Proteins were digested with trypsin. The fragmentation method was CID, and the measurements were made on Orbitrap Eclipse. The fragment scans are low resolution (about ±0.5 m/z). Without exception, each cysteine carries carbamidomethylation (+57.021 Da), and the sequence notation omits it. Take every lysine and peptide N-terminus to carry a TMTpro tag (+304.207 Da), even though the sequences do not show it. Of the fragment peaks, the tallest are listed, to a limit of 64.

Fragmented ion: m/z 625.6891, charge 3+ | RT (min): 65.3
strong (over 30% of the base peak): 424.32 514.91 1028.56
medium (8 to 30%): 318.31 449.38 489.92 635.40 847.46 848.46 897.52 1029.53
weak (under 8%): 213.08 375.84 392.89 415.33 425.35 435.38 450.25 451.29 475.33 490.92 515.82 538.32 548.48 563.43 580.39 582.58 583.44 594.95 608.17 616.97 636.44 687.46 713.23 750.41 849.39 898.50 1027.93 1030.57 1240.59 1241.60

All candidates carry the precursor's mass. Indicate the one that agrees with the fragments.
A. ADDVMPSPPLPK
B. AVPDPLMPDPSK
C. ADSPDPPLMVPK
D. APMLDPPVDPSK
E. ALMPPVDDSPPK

Choice B, AVPDPLMPDPSK.

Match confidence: 0.99
Fragment assignments:
318.31 y3^2
392.89 b5^2
424.32 y5^2
449.38 b6^2
451.29 y1
475.33 b2
489.92 y6^2
514.91 b7^2
538.32 y2
594.95 y8^2
635.40 y3
636.44 y3 M+1
687.46 b4
750.41 y4
847.46 y5
848.46 y5 M+1
897.52 b6
898.50 b6 M+1
1028.56 b7
1029.53 b7 M+1